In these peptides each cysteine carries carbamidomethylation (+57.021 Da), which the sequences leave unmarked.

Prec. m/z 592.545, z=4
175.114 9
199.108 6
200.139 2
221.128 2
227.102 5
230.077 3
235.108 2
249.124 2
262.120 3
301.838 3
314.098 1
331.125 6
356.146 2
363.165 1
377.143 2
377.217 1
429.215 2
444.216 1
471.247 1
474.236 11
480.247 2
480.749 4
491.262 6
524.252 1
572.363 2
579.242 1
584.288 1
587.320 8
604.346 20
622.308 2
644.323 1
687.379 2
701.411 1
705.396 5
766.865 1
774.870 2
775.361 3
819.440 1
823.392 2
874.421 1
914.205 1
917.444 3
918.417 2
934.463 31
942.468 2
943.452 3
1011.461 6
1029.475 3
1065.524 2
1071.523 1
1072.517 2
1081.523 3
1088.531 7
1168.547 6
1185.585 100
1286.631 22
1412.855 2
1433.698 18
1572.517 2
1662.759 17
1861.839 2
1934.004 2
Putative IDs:
1. KTFNITNDFTPEEEEQIRR (very strong, 99%)
Mods: none
Chemical formula: C102H159N29O36
Intensity explained: 84%
Backbone bonds with an ion: 12 of 18
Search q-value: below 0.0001
Order taken from the database: K1-F3, Q16-R19
Peak labels:
1185.59	y9+
934.46	b8+
1286.63	y10+
604.35	b5+
1433.70	y11+
1662.76	y13+
474.24	b4-NH3+
587.32	b5-NH3+
1088.53	y8+
1168.55	y9-NH3+
491.26	b4+
331.13	int(TND)
199.11	int(TP)
227.10	int(PE)
705.40	b6+
230.08	int(ND)
1081.52	b9+
262.12	int(FN)
917.44	b8-NH3+
687.38	b6-H2O+
942.47	y7-NH3+
221.13	int(TF-CO)
249.12	int(TF)
480.25	y7++
356.15	int(PEE)
774.87	y12++
572.36	y4+
377.14	int(NDF)
819.44	b7+
1071.52	y8-NH3+
363.17	int(TFN)
471.25	y7-H2O++
701.41	y5+
584.29	y9-H2O++
377.22	b3+

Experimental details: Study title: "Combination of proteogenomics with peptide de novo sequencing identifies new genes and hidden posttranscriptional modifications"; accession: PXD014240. The specimen is from Sordaria macrospora. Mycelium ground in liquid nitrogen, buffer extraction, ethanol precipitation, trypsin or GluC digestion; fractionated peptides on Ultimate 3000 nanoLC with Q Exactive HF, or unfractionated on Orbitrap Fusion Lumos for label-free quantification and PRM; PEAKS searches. Sample conditions: strain: R19027 (wild type); genotype: wild type; genome: PRJNA391581; material: mycelium; time: 7 days; medium: BMM liquid medium; method: trypsin digestion, pH 8. Digestion: trypsin.